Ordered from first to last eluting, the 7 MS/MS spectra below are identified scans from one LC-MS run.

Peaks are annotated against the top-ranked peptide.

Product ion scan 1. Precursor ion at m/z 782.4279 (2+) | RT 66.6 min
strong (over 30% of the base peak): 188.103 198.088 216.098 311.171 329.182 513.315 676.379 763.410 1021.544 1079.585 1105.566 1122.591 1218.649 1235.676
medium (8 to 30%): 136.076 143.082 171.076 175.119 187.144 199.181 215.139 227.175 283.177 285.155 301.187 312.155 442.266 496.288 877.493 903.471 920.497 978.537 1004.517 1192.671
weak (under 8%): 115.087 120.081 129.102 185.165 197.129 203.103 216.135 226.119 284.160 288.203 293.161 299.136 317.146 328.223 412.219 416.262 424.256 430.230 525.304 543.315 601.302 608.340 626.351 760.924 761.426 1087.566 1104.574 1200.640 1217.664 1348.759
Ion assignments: y1 (175.119), y2 (288.203), y3 (416.262), y4 (513.315), y5 (676.379), y6 (763.410), y7 (920.497), y8 (1021.544), y9 (1122.591), y10 (1235.676), y11 (1348.759), b2 (216.098), b3 (329.182), b4 (442.266), b5 (543.315), y4-NH3 (496.288), y7-NH3 (903.471), y8-NH3 (1004.517), y9-H2O (1104.574), y9-NH3 (1105.566), y10-H2O (1217.664), y10-NH3 (1218.649), b2-H2O (198.088), b3-H2O (311.171), b3-NH3 (312.155), b4-H2O (424.256), b5-H2O (525.304), b6-H2O (626.351), a2 (188.103), a3 (301.187), internal TI-CO (187.144), internal TI-H2O (197.129), internal IL-CO (199.181), internal TT (203.103), internal TI (215.139), internal PQ (226.119), internal IL (227.175), internal TIL (328.223), immonium Y (136.076)
Candidate peptides:
* NTILTTR(+0.98)SYPQLR (99%)
From protein: Annexin A1 (ANXA1, P04083); Order taken from the database: N1-T2

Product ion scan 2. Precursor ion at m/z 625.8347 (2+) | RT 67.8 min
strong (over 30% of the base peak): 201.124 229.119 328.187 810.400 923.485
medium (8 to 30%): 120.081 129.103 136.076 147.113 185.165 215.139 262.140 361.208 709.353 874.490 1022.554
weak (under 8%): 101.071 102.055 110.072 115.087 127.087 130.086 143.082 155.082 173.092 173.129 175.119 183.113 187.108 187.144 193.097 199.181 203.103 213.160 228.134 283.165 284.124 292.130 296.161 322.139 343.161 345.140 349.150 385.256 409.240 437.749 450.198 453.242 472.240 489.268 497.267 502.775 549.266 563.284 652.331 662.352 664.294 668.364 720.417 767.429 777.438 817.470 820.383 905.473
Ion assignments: y1 (147.113), y2 (262.140), y3 (361.208), y4 (489.268), y5 (652.331), y6 (709.353), y7 (810.400), y8 (923.485), y9 (1022.554), b2 (229.119), b3 (328.187), y1-H2O (129.103), y1-NH3 (130.086), y4-NH3 (472.240), y8-H2O (905.473), y8-H2O²⁺ (453.242), y9-H2O²⁺ (502.775), a2 (201.124), internal LV-CO (185.165), internal LT-CO (187.144), internal LV (213.160), internal LT (215.139), internal QV (228.134), internal YQ (292.130), internal TGY (322.139), internal QVD (343.161), internal GYQ (349.150), internal TGYQ (450.198), immonium Q (101.071), immonium Y (136.076)
Candidate peptides:
* DLVLTGYQVDK (99%)
From protein: Cystatin-A (CSTA, P01040); Order taken from the database: D1-L2

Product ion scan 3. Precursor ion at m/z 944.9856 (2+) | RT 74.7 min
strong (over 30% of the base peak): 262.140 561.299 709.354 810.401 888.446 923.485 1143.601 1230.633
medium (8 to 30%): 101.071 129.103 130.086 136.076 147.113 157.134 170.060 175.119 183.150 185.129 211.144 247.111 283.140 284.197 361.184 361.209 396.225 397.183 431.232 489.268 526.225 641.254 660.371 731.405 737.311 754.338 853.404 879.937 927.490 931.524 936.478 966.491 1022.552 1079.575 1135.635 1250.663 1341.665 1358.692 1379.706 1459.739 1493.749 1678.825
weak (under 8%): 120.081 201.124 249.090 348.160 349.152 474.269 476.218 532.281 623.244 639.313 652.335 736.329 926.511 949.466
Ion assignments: y1 (147.113), y2 (262.140), y3 (361.209), y4 (489.268), y5 (652.335), y6 (709.354), y7 (810.401), y8 (923.485), y9 (1022.552), y10 (1135.635), y11 (1250.663), y12 (1379.706), y13 (1493.749), y15 (1678.825), y16²⁺ (888.446), b2 (211.144), b4 (396.225), b6 (639.313), b7 (754.338), b9 (966.491), b10 (1079.575), y1-H2O (129.103), y1-NH3 (130.086), y16-NH3²⁺ (879.937), b7-H2O (736.329), b7-NH3 (737.311), b9-NH3 (949.466), a2 (183.150), precursor-NH3²⁺ (936.478), internal PGQ (283.140), internal GYQ (349.152), internal PGQN (397.183), internal PGQNE (526.225), internal PGQNED (641.254), immonium Q (101.071), immonium Y (136.076)
Candidate peptides:
* LPGQNEDLVLTGYQVDK (99%)
From protein: Cystatin-A (CSTA, P01040); Order taken from the database: G3-Q4

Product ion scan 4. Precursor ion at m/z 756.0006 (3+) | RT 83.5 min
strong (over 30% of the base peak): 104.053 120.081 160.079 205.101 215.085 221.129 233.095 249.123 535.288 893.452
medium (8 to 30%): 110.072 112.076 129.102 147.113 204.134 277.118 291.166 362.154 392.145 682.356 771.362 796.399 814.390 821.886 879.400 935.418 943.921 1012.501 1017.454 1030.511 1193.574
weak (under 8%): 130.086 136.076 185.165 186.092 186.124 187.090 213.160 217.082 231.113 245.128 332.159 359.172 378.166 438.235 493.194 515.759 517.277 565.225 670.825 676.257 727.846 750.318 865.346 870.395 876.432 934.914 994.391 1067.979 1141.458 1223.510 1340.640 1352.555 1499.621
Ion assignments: y1 (147.113), y2 (204.134), y3 (291.166), y4 (438.235), y5 (535.288), y6 (682.356), y7 (796.399), y8 (893.452), y9 (1030.511), y9²⁺ (515.759), y10 (1193.574), y11 (1340.640), y11²⁺ (670.825), y12²⁺ (727.846), y13²⁺ (771.362), y14²⁺ (821.886), y15²⁺ (879.400), y16²⁺ (943.921), y17²⁺ (1017.454), y18²⁺ (1067.979), b2 (233.095), y1-H2O (129.102), y1-NH3 (130.086), y2-H2O (186.124), y5-H2O (517.277), y8-NH3 (876.432), y9-H2O (1012.501), y15-H2O²⁺ (870.395), y16-H2O²⁺ (934.914), b2-H2O (215.085), b3-H2O (362.154), a2 (205.101), internal DT (217.082), internal TF-CO (221.129), internal TF-H2O (231.113), internal FP (245.128), internal TF (249.123), internal FE (277.118), internal PFS (332.159), internal PNF (359.172), internal TFE (378.166), internal FED (392.145), internal TFED (493.194), immonium M (104.053), immonium H (110.072), immonium F (120.081), immonium Y (136.076), y16-H2O²⁺ 13C (935.418)
Candidate peptides:
* MTFEDTSNFYHPNFPFSGK (99%)
From protein: Alpha-2-macroglobulin-like protein 1 (A2ML1, A8K2U0); Order taken from the database: none

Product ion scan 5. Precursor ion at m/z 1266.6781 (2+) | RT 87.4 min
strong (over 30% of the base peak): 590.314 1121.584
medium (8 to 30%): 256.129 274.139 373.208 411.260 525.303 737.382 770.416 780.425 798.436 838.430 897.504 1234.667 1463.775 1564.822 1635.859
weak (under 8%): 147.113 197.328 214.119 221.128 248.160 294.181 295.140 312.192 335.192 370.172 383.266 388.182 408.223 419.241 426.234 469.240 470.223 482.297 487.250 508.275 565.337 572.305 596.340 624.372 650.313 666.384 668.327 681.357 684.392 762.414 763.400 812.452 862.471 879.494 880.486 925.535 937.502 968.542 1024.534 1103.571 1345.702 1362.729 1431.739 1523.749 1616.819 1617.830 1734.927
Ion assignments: y1 (147.113), y2 (248.160), y3 (335.192), y6 (590.314), y7 (737.382), y8 (838.430), y9 (937.502), y10 (1024.534), y11 (1121.584), y12 (1234.667), y13 (1362.729), y14 (1463.775), y15 (1564.822), y16 (1635.859), y17 (1734.927), b3 (274.139), b4 (373.208), b5 (487.250), b8 (798.436), b9 (897.504), b10 (968.542), y6-H2O (572.305), y11-H2O (1103.571), y13-NH3 (1345.702), b3-H2O (256.129), b5-H2O (469.240), b5-NH3 (470.223), b7-NH3 (668.327), b8-H2O (780.425), b9-H2O (879.494), b9-NH3 (880.486), internal VN (214.119), internal PTL-H2O (294.181), internal PTL (312.192), internal PTLV (411.260), internal NPTL (426.234), internal PTLVA (482.297)
Candidate peptides:
* SSVVNPTLVATTQIPSVTFPSASTK (99%)
From protein: Mucin-7 (MUC7, Q8TAX7); Order taken from the database: S1-V3, P6-L8, P20-A22

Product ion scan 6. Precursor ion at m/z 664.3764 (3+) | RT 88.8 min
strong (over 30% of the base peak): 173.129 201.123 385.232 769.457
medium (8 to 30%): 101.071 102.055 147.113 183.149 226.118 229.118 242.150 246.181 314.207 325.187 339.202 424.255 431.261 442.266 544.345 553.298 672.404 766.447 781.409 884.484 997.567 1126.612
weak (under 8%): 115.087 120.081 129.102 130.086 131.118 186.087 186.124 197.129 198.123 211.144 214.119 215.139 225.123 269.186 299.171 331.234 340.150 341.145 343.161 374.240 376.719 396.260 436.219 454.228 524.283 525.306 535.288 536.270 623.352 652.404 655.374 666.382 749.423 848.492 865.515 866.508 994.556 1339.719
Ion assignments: y1 (147.113), y2 (246.181), y3 (374.240), y4 (431.261), y5 (544.345), y6 (672.404), y7 (769.457), y7²⁺ (385.232), y8 (884.484), y9 (997.567), y10 (1126.612), y12 (1339.719), b2 (201.123), b3 (314.207), b4 (442.266), b6 (652.404), b7 (766.447), b8 (865.515), b9 (994.556), y1-H2O (129.102), y1-NH3 (130.086), y6-NH3 (655.374), y7-NH3²⁺ (376.719), b4-H2O (424.255), b7-NH3 (749.423), b8-NH3 (848.492), a2 (173.129), internal PL-CO (183.149), internal GQ (186.087), internal NV-CO (186.124), internal QP-CO (198.123), internal PL (211.144), internal NV (214.119), internal QP (226.118), internal VE (229.118), internal LQ (242.150), internal QIG (299.171), internal PLN (325.187), internal LQP (339.202), internal DPQ (341.145), internal NVE (343.161), internal IDPQ (454.228), internal PQIGQ (524.283), internal PLNVE (553.298), internal PQIGQV (623.352), internal PLNVEI (666.382), immonium Q (101.071), immonium E (102.055)
Candidate peptides:
* SLLQPLNVEIDPQIGQVK (99%)
Order taken from the database: S1-L2, P5-L6

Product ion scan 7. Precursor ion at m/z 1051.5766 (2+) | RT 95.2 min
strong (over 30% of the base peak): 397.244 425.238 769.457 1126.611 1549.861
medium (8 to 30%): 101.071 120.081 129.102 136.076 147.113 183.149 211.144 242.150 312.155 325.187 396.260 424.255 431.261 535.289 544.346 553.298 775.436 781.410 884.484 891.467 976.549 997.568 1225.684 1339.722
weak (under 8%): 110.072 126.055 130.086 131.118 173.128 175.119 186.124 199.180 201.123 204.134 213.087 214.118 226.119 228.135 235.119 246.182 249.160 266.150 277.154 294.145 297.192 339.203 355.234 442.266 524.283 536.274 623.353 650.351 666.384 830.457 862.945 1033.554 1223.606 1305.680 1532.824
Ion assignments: y1 (147.113), y2 (246.182), y4 (431.261), y5 (544.346), y7 (769.457), y8 (884.484), y9 (997.568), y10 (1126.611), y11 (1225.684), y12 (1339.722), y14 (1549.861), y14²⁺ (775.436), b3 (312.155), b4 (425.238), b5 (553.298), b6 (650.351), b9 (976.549), y1-H2O (129.102), y1-NH3 (130.086), y14-NH3 (1532.824), y15-H2O²⁺ (830.457), b3-H2O (294.145), b5-H2O (535.289), b5-NH3 (536.274), a4 (397.244), internal SL-CO (173.128), internal PL-CO (183.149), internal NV-CO (186.124), internal SL (201.123), internal PL (211.144), internal DP (213.087), internal NV (214.118), internal QP (226.119), internal LN (228.135), internal LQ (242.150), internal PLN (325.187), internal LQP (339.203), internal LLQ (355.234), internal PLNV (424.255), internal SLLQ (442.266), internal PQIGQ (524.283), internal PQIGQV (623.353), internal PLNVEI (666.384), immonium Q (101.071)
Candidate peptides:
* (-17.03)-QSLLQPLNVEIDPQIGQVK (99%)
Order taken from the database: Q1-L3, P13-Q14, G16-Q17

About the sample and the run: organism=Homo sapiens. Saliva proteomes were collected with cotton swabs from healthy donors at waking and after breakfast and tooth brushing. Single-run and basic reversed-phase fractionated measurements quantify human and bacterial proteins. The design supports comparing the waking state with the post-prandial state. Which fragmentation method? HCD.